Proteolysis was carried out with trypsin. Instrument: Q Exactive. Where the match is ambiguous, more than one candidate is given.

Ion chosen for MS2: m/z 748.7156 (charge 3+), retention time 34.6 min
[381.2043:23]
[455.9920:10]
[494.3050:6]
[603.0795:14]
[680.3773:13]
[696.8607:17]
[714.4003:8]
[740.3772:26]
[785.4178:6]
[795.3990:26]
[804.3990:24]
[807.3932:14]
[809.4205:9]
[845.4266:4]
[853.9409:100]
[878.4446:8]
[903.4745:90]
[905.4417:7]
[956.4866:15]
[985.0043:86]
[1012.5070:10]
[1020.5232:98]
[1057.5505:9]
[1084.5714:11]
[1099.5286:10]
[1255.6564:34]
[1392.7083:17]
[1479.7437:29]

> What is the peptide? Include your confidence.
1. GFAYVVQSHGNKFEWISFK: 0.99

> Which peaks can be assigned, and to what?
853.94,y14²⁺
1020.52,y17²⁺
903.47,y15²⁺
985.00,y16²⁺
1255.66,y10
1479.74,y12
795.40,y13-H2O²⁺
740.38,y12²⁺
804.40,y13²⁺
696.86,y11²⁺
1392.71,y11
956.49,y7
680.38,y5
1084.57,y8
809.42,y6
494.31,y4
845.43,y14-NH3²⁺

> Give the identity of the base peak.
The peak at m/z 853.9409 is y14²⁺: the last 14 residues (VQSHGNKFEWISFK), charge 2+.

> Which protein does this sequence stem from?
12S seed storage protein CRC (CRC, Q96318), residues 440 to 458 (other genes whose proteins hold it: 2).